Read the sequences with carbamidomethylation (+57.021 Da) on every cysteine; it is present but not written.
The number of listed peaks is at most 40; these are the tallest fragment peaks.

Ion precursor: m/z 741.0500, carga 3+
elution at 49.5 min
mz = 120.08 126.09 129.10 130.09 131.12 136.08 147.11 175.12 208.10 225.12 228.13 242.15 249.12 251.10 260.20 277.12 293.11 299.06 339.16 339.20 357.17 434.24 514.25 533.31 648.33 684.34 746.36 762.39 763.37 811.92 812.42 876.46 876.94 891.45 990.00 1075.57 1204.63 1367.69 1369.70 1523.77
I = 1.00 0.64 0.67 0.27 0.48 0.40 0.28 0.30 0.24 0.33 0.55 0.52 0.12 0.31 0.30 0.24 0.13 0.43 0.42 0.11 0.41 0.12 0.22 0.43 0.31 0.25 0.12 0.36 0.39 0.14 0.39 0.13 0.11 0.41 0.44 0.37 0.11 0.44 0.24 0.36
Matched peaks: 147.11 [y1 +K], 260.20 [y2 +L], 533.31 [y4 +SW], 648.33 [y5 +D], 763.37 [y6 +D], 891.45 [y7 +K], 1075.57 [y9 +AL], 1204.63 [y10 +E], 1367.69 [y11 +Y], 684.34 [y11 2+], 1523.77 [y13 +GV], 762.39 [y13 2+], 811.92 [y14 2+ +V], 242.15 [b2 +LQ], 129.10 [y1-H2O], 130.09 [y1-NH3], 225.12 [b2-NH3], 293.11 [int. YE], 136.08 [imm(Y)]
Best candidate: LQGK[Carbamyl]EVGVYEALKDDSWLK, 0.85; alternatively [Carbamyl]-LQGKEVGVYEALKDDSWLK, 0.10
Positional isomers that this scan does not fully resolve.
Monoisotopic mass: 2220.1426 Da
Precursor error: -6.5 ppm
Protein: Malate dehydrogenase, cytoplasmic (MDH1, P40925)
Organism: Homo sapiens
Observed mass: 2220.128 Da
Residues whose order the peaks leave open: L1-Q2, G3-E5, G7-V8, A11-L12, S16-W17

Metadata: The sample originates from Homo sapiens. The enzyme used for digestion was trypsin. Ion dissociation was performed by HCD.